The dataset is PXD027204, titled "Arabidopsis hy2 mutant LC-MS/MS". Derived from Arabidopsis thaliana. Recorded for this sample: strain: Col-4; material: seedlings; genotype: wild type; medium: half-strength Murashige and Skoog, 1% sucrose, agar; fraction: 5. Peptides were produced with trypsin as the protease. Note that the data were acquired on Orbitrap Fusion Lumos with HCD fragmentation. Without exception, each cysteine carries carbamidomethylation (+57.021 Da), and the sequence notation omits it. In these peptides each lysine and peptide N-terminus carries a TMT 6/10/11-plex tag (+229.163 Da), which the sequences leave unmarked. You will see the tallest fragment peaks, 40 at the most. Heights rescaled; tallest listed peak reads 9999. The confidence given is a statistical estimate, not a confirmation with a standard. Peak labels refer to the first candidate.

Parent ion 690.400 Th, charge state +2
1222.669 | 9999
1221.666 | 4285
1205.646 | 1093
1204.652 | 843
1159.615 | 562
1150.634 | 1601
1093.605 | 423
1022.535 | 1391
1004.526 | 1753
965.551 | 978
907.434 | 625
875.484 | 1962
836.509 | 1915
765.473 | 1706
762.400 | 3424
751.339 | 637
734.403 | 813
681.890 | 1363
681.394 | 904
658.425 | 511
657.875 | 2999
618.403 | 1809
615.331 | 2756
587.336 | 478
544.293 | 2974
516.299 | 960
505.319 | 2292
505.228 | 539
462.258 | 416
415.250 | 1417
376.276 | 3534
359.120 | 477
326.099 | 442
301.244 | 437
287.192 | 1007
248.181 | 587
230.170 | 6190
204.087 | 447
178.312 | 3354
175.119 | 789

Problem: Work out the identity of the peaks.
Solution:
mz,ion
376.276,y1
505.319,y2
618.403,y3
765.473,y4
836.509,y5
965.551,y6
1093.605,y7
287.192,b1
415.250,b2
544.293,b3
615.331,b4
762.400,b5
875.484,b6
1004.526,b7
516.299,a3
587.336,a4
734.403,a5
681.394,parent-H2O++
681.890,parent-NH3++
230.170,cleaved tag

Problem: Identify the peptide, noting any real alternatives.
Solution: GQEAFIEK
Reliability: 99%

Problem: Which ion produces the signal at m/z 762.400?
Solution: m/z 762.400 is identified as b5, representing the first 5 residues (GQEAF), charge 1+.